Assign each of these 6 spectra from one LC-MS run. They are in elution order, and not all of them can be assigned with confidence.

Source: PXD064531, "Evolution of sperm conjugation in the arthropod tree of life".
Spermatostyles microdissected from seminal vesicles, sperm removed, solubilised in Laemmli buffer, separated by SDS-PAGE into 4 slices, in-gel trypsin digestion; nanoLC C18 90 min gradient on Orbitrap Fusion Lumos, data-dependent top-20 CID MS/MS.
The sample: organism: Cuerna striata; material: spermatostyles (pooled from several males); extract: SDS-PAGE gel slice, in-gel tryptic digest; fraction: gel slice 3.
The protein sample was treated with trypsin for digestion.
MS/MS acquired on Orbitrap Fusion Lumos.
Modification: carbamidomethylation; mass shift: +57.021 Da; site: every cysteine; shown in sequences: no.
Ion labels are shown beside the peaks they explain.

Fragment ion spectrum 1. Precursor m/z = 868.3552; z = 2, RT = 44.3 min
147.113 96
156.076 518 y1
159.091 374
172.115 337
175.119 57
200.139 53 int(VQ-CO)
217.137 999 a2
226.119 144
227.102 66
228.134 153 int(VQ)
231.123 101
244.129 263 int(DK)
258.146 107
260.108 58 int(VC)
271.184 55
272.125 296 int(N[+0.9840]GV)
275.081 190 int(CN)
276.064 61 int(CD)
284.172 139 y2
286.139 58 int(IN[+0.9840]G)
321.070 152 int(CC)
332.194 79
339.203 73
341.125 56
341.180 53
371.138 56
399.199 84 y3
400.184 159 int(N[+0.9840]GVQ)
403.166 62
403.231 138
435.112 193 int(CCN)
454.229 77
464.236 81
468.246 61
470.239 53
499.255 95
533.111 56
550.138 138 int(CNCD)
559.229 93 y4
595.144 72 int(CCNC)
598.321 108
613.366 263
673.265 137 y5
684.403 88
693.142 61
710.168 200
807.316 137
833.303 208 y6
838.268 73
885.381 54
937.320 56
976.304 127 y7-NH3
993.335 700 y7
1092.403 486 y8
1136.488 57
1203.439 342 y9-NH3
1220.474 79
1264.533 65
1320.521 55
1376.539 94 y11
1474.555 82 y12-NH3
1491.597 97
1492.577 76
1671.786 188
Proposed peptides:
* MIN[+0.9840]GVQVCCNCDKH (0.90)
Source protein: LIM zinc-binding domain-containing protein (g.16566, A0A1B6FL25)

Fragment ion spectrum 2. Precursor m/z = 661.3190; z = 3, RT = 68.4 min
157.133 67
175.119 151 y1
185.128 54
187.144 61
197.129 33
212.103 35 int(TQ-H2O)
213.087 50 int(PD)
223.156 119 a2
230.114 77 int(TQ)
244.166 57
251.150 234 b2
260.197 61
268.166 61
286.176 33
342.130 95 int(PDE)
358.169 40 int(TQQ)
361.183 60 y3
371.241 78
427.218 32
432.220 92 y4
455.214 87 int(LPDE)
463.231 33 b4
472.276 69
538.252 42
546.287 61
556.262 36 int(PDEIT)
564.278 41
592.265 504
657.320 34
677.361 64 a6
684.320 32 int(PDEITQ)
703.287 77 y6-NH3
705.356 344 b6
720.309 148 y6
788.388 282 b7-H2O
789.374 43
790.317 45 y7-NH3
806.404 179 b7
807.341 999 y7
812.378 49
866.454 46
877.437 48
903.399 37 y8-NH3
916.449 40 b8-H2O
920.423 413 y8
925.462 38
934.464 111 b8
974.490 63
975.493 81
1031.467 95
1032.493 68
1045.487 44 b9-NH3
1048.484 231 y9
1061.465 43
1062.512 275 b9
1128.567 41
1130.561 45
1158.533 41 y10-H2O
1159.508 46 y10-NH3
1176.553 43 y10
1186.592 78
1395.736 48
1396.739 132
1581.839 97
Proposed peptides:
* HLPDEITQQISQCAADR (0.75)

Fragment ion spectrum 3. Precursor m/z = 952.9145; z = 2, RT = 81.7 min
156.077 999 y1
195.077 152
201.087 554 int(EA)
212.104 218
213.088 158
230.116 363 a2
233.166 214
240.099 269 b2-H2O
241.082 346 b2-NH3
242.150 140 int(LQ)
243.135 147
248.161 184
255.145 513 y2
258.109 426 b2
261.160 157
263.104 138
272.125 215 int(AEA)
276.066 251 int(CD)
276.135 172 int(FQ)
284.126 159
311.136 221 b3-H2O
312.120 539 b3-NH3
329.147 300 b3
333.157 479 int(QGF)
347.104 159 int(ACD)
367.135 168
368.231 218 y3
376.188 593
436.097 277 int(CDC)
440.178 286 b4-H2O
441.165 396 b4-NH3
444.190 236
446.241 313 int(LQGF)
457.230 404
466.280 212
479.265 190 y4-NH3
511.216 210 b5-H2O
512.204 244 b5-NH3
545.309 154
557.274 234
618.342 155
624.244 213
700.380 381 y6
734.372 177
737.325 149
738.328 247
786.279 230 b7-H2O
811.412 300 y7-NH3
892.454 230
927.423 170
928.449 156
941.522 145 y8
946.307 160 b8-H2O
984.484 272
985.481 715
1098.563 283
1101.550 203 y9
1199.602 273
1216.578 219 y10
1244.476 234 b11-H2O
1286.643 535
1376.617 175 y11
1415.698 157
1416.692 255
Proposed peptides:
* QEAEACDCLQGFQLVH (0.99)

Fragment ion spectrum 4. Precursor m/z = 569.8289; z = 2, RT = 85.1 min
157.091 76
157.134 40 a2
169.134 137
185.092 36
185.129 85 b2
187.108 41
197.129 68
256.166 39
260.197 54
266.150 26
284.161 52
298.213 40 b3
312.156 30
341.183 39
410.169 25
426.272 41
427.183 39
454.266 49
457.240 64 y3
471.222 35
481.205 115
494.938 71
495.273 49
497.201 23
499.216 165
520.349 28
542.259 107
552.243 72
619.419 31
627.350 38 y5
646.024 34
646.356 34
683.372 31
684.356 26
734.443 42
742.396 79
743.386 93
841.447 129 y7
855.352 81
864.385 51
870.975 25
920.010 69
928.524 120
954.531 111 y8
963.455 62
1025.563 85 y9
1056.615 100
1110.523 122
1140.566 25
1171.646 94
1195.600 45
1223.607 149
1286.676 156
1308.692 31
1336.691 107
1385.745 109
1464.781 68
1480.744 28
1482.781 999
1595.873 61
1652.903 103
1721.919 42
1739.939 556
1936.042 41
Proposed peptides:
* IALVN[+0.9840]AVYFK (0.75)

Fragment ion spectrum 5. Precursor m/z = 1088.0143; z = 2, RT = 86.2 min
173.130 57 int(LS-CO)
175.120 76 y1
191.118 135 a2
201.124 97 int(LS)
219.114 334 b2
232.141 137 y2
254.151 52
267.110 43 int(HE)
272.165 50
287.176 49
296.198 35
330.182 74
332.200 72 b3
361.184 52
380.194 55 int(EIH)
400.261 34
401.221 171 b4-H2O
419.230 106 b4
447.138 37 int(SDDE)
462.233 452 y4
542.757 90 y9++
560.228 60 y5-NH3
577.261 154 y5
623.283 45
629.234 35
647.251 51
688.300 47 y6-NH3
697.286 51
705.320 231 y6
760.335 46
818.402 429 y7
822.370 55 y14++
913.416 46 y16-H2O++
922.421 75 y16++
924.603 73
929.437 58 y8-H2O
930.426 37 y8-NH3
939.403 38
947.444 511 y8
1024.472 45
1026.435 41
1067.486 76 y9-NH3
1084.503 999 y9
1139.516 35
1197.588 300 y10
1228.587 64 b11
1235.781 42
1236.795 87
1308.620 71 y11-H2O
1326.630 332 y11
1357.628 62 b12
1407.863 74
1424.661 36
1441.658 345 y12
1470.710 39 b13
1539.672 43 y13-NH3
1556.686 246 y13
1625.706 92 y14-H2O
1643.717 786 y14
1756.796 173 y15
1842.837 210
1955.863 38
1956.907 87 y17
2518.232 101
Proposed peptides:
* FALSLSDDEIHELQDSE[+14.0157]GR (0.65)
* FALSLSDDEIHELQD[+14.0157]SEGR (0.05)
The peaks do not settle the modification site.

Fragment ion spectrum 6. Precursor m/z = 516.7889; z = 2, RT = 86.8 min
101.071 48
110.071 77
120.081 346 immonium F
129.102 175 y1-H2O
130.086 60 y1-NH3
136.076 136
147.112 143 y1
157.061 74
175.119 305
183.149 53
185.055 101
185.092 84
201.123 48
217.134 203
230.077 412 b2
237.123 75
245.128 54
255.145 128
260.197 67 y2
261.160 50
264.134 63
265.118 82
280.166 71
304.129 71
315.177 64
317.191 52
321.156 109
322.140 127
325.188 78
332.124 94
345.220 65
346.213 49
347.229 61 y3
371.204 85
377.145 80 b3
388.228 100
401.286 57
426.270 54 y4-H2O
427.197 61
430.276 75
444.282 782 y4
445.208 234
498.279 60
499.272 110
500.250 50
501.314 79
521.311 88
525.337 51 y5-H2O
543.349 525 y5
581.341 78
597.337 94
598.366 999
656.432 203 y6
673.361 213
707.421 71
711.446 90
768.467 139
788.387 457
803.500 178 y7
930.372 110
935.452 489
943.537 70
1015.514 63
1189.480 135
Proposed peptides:
* NN[+0.9840]FLVPSIK (0.55)
* N[+0.9840]NFLVPSIK (0.45)
The peaks do not settle the modification site.
Source protein: PPIase cyclophilin-type domain-containing protein (g.31819, A0A1B6GAN2)